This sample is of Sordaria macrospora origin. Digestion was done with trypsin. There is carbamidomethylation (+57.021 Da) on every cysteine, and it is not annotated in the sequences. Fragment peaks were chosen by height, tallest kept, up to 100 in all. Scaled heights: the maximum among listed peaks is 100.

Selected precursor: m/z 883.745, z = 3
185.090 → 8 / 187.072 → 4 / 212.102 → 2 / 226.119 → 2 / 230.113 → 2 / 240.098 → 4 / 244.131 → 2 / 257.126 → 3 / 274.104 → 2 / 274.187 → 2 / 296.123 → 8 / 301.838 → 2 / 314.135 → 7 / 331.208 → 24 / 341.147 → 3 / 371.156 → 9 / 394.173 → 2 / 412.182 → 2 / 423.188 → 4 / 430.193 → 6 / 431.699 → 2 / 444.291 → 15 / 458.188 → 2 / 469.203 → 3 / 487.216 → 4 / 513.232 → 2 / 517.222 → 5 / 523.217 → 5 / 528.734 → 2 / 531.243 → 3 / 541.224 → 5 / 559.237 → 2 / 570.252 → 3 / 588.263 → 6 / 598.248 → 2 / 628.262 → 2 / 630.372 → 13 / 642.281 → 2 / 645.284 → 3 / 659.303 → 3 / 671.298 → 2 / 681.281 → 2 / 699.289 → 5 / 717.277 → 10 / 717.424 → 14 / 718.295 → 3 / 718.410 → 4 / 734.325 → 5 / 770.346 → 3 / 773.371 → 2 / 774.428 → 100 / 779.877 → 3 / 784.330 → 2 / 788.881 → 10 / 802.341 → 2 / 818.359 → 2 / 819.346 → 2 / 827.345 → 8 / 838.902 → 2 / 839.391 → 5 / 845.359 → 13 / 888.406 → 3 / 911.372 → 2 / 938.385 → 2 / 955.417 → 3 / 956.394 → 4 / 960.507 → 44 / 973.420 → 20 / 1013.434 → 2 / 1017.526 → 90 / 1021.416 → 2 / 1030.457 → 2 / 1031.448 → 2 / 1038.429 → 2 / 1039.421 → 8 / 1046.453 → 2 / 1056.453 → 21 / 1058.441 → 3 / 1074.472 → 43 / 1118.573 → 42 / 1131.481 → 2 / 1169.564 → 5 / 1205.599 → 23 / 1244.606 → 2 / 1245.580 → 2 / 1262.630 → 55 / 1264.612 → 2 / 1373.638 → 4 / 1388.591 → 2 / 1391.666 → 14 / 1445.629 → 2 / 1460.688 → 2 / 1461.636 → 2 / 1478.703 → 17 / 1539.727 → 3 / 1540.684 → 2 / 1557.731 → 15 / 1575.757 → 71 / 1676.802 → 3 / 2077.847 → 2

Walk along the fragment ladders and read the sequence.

From precursor m/z 883.745 and charge 3+, the neutral mass comes to 2648.213 Da.

For the y series, read from the C-terminus and start from water plus a proton (19.018):
y2 274.187: +255.169 = a gap that could be R + V
y3 331.208: +57.021 = G
y4 444.291: +113.083 = L/I
y5 630.372: +186.081 = W
y7 774.428: +144.056 = a gap that could be G + S
y8 960.507: +186.079 = W
y9 1017.526: +57.019 = G
y10 1118.573: +101.047 = T
y11 1205.599: +87.026 = S
y12 1262.630: +57.031 = G
y13 1391.666: +129.036 = E
y14 1478.703: +87.037 = S
y15 1575.757: +97.054 = P
y16 1676.802: +101.045 = T
From the end of the y ladder to the whole peptide (MH+): 972.42 = a gap that this step does not resolve

b-ion series, N-terminus onward, starting at 1.007 (a proton):
b 187.072: +186.065 = a gap that could be W, or A + D, or E + G
b 430.193: +243.121 = a gap that could be D + K, or R + S
b 517.222: +87.029 = S
b 588.263: +71.041 = A
b 845.359: +257.096 = a gap that could be C(+57.02) + P, or E + Q
b 973.420: +128.061 = Q
b 1074.472: +101.052 = T

That gives <gap 186.065><gap 243.121>SA<gap 257.096>QTPSEGSTGW<gap 144.056>WLG<gap 255.169>; these steps do not settle the rest. Any L could be I.

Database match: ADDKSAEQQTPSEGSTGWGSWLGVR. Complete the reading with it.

- AD: calculated 186.064, observed 186.065
- DK: calculated 243.122, observed 243.121
- EQ: calculated 257.101, observed 257.096
- GS: calculated 144.053, observed 144.056
- VR: calculated 255.170, observed 255.169
Peptide mass: 2648.210 Da (calculated).

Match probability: 99%
Fragment annotation: 185.090 (int(PS)), 187.072 (b2), 212.102 (int(QT-H2O)), 230.113 (int(QT)), 244.131 (int(DK)), 257.126 (int(QQ)), 274.104 (a3), 274.187 (y2), 296.123 (int(PSE-H2O)), 314.135 (int(PSE)), 331.208 (y3), 371.156 (int(PSEG)), 412.182 (b4-H2O), 423.188 (b8++), 430.193 (b4), 444.291 (y4), 458.188 (int(PSEGS)), 487.216 (b9++), 517.222 (b5), 528.734 (b10-H2O++), 559.237 (int(PSEGST)), 570.252 (b6-H2O), 588.263 (b6), 630.372 (y5), 699.289 (b7-H2O), 774.428 (y7), 779.877 (y15-NH3++), 827.345 (b8-H2O), 838.902 (y16++), 845.359 (b8), 955.417 (b9-H2O), 956.394 (b9-NH3), 960.507 (y8), 973.420 (b9), 1017.526 (y9), 1056.453 (b10-H2O), 1074.472 (b10), 1118.573 (y10), 1205.599 (y11), 1244.606 (y12-H2O), 1262.630 (y12), 1391.666 (y13), 1460.688 (y14-H2O), 1478.703 (y14), 1557.731 (y15-H2O), 1575.757 (y15), 1676.802 (y16)